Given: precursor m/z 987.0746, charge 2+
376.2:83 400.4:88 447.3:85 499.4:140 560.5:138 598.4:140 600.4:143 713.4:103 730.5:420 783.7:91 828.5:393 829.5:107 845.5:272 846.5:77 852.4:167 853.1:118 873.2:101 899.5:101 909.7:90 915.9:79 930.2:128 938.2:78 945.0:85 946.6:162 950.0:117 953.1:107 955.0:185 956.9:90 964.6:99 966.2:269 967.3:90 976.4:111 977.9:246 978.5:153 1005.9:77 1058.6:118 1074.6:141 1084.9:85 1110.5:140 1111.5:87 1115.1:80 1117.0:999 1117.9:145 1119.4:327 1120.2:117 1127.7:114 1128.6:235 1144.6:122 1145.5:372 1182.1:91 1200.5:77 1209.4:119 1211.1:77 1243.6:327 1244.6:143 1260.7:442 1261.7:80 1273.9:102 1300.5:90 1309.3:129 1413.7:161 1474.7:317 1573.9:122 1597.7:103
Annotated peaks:
* 1260.7 = y(10)
* 730.5 = y(5)
* 828.5 = b(6)
* 1145.5 = y(9)
* 1243.6 = b(10)
* 1474.7 = y(12)
* 845.5 = y(6)
* 1128.6 = b(9)
* 1413.7 = b(12)
* 1244.6 = b(10) isotope
* 600.4 = b(4)
* 1074.6 = y(8)
* 499.4 = b(3)
* 560.5 = y(3)
* 1573.9 = y(13)
* 829.5 = b(6) isotope
* 713.4 = b(5)
* 899.5 = b(7)
* 400.4 = b(2)
* 447.3 = y(2)
* 376.2 = y(1)
* 1261.7 = y(10) isotope
* 846.5 = y(6) isotope
Candidates: {"[TMT6plex]-AVVTLDANDDGILAK[TMT6plex]": "confident"}
Modified residues: a TMT 6/10/11-plex tag on the N-terminus and a TMT 6/10/11-plex tag on K15 | Formula: C81[13C]8H151N19[15N]2O28 | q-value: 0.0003 | Protein: Pyruvate dehydrogenase protein X component, mitochondrial (Pdhx, Q8BKZ9) | Position in protein: 98-112 | Organism: Mus musculus | Observed mass: 1972.135 Da

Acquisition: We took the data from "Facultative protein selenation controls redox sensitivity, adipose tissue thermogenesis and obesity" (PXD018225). Sample: Mus musculus. Digestion: trypsin. The mass spectrometer used was LTQ Orbitrap Velos, with CID as the fragmentation method. Fragment m/z values are accurate only to about 0.5.